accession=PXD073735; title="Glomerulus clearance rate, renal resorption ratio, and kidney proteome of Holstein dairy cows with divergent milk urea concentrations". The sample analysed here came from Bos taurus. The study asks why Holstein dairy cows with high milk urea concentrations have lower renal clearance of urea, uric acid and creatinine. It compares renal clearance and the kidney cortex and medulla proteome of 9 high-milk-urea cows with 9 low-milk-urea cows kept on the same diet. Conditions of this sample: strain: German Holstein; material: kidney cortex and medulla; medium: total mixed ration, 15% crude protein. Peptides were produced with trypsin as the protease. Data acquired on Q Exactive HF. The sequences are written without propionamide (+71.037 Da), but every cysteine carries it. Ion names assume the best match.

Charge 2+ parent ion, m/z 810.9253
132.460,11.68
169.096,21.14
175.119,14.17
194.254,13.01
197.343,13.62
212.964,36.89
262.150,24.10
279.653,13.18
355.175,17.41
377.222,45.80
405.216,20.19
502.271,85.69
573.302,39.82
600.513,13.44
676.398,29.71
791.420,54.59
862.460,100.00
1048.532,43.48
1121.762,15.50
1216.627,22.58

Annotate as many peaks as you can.
* 175.12 = y1
* 262.15 = y2
* 676.40 = y6
* 791.42 = y7
* 862.46 = y8
* 1048.53 = y9
* 1216.63 = y11
* 502.27 = b4
* 169.10 = int. PA
* 355.18 = int. PAW

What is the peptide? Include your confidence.
RTFPAWADTSILSR
How sure: very high

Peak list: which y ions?
y1, y2, y6, y7, y8, y9 and y11.

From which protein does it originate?
Methylmalonate-semialdehyde/malonate-semialdehyde dehydrogenase [acylating], mitochondrial (ALDH6A1, Q07536), residues 90 to 103.

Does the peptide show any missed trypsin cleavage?
The chain stayed uncut after R1, which makes 1.

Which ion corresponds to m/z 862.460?
Ion: y8. m/z: 862.460. Corresponds to the last 8 residues (ADTSILSR), charge 1+.